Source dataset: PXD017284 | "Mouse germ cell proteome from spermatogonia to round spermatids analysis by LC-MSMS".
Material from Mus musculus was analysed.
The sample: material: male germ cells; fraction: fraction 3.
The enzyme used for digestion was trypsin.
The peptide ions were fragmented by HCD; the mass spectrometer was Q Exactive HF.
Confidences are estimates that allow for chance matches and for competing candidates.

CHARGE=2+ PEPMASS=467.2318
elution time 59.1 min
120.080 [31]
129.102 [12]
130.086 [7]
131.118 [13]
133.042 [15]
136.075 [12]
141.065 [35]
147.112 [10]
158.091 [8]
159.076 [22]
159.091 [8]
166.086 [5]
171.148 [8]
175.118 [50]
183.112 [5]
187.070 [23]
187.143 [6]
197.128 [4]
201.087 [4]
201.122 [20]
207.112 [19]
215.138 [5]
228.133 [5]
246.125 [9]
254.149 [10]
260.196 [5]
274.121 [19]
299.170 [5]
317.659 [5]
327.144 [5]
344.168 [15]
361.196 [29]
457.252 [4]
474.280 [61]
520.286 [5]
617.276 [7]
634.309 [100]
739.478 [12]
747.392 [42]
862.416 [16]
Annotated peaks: {"634.309": "y4", "474.280": "y3", "175.118": "y1", "747.392": "y5", "361.196": "y2", "187.070": "b2", "159.076": "a2", "274.121": "internal-LC(+57.02)", "862.416": "y6", "133.042": "Imm-C(cam)", "344.168": "y2-NH3", "246.125": "internal-LC(+57.02)-CO", "159.091": "Imm-W", "158.091": "y1-NH3", "317.659": "y4++", "457.252": "y3-NH3"}
Proposed sequence: ADLC(+57.02)LWR
Probability: 99%
Also possible: nothing close
PTMs: carbamidomethylation on C4
Chemical formula: C41H64N12O11S
Error: -5.1 ppm
Matched intensity: 63%
Bonds covered: 6 of 6
Protein match: E3 ubiquitin-protein ligase TRIP12 (Trip12, G5E870)
Position in protein: 1678-1684
Organism: Mus musculus
Precursor neutral mass: 932.449 Da
Residues whose order the peaks leave open: none